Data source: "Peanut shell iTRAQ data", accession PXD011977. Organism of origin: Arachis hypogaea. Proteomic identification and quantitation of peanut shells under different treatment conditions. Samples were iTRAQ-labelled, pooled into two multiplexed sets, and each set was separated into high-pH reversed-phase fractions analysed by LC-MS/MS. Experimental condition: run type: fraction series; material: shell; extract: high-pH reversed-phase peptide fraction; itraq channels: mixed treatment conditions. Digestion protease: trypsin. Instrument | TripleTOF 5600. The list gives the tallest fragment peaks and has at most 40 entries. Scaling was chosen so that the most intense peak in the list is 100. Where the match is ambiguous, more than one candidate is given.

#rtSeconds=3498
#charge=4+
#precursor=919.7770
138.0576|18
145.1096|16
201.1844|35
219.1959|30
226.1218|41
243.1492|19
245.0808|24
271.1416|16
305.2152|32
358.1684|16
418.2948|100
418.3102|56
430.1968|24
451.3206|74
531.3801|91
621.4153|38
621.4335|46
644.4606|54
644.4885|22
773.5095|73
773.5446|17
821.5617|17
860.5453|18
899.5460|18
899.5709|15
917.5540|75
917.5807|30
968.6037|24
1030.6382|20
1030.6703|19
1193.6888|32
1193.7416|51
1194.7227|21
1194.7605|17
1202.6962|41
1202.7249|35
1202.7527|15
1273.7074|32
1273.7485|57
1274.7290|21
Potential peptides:
  [+304.2054]-ILLESGLGDAIVGGGVEDELLQPQFSIGLK[+304.2054] 0.90
Chemical formula: C152[13C]14H275N39[15N]2O51
Calculated monoisotopic mass: 3675.0596 Da
Share of listed intensity explained: 54%
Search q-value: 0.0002
Precursor neutral mass: 3675.079 Da
Order not shown by the fragments: G8-D9, I11-Q22, P23-Q24, F25-I27, G28-L29
What each peak is: 271.1416 internal VGGG | 418.2948 b1 | 451.3206 y1 | 531.3801 b2 | 621.4153 y3 | 644.4606 b3 | 773.5095 b4 | 860.5453 b5 | 899.5460 b6-18 | 917.5540 b6 | 968.6037 y6 | 1030.6382 b7 | 1193.7416 y8 | 1202.6962 b9 | 1273.7485 b10